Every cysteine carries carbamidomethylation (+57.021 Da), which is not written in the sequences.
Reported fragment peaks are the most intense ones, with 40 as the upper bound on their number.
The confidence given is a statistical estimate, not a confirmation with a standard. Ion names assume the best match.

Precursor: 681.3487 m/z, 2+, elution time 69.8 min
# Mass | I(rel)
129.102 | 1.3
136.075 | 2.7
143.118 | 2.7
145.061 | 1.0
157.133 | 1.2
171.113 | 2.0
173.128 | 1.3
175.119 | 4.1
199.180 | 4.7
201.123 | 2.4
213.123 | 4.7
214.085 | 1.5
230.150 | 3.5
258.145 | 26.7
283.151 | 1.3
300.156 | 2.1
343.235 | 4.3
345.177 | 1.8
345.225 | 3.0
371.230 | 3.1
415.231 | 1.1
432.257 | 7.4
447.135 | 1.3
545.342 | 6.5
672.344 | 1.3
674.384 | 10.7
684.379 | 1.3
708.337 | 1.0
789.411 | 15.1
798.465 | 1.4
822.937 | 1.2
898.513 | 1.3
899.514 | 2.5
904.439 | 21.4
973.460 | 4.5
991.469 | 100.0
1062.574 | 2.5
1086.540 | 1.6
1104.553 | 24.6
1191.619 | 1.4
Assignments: 175.119 y1; 345.225 y3; 432.257 y4; 545.342 y5; 674.384 y6; 789.411 y7; 904.439 y8; 991.469 y9; 1104.553 y10; 145.061 b2; 258.145 b3; 371.230 b4; 415.231 y4-NH3; 973.460 y9-H2O; 1086.540 y10-H2O; 230.150 a3; 343.235 a4; 672.344 precursor-H2O++; 143.118 int(GL-CO); 171.113 int(GL); 173.128 int(IS-CO); 201.123 int(IS); 447.135 int(SDDE)
Top candidate: SGLISDDEISGLR [0.99]
Mods: none; Formula: C56H96N16O23; Calculated mass: 1360.6834 Da; Precursor mass error: -0.4 ppm; Share of listed intensity explained: 88%; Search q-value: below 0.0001; From protein: Protein TRIGALACTOSYLDIACYLGLYCEROL 3 (KIW84_033443, A0A9D4XVZ3); Species: Pisum sativum

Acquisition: The origin of the sample is Lathyrus oleraceus. Conditions of this sample: material: chloroplast membrane fraction; extract: sucrose gradient membrane fraction, in-gel tryptic digest. enzyme=trypsin. Run on Orbitrap Eclipse.